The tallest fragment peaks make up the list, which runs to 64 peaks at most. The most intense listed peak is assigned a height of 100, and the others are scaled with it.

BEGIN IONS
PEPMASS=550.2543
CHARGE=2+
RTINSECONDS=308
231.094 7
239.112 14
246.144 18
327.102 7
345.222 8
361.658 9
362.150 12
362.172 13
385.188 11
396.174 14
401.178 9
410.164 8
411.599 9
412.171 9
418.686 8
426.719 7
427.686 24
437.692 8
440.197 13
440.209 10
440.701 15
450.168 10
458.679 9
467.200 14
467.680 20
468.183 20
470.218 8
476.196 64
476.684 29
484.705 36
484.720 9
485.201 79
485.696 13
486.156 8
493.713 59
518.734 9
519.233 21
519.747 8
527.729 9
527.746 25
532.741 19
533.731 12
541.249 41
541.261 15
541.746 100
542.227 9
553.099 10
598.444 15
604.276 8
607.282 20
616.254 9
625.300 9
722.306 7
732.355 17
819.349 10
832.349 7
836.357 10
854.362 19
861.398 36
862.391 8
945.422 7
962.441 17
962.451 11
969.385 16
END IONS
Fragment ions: b2 239.112; y2 246.144; b6-17(2+) 361.658; b7-18(2+) 418.686; b7(2+) 427.686; b8-17(2+) 476.196; b8(2+) 484.705; parent-18(2+) 541.249; parent-17(2+) 541.746; b5-18 607.282; b5 625.300; b6-17 722.306; y6 732.355; b7-18 836.357; b7 854.362; y7 861.398; y8-17 945.422; y8 962.441
Peptide call: HTEKENDNL [99%]
Calculated monoisotopic mass: 1098.4942 Da
Error: -0.1 ppm
Intensity explained: 41%
Bonds covered: 6 of 8
Protein match: Scavenger receptor cysteine-rich type 1 protein M130 (Cd163, Q2VLH6)
Location: 1113-1121
Measured neutral mass: 1098.494 Da
Residues whose order the peaks leave open: K4-E5, N6-D7

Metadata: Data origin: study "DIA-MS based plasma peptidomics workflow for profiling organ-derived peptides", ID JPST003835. The sample was prepared from Mus musculus. Experimental condition: material: plasma; extract: endogenous peptide extract. Undigested sample; no protease applied. Instrument | timsTOF HT.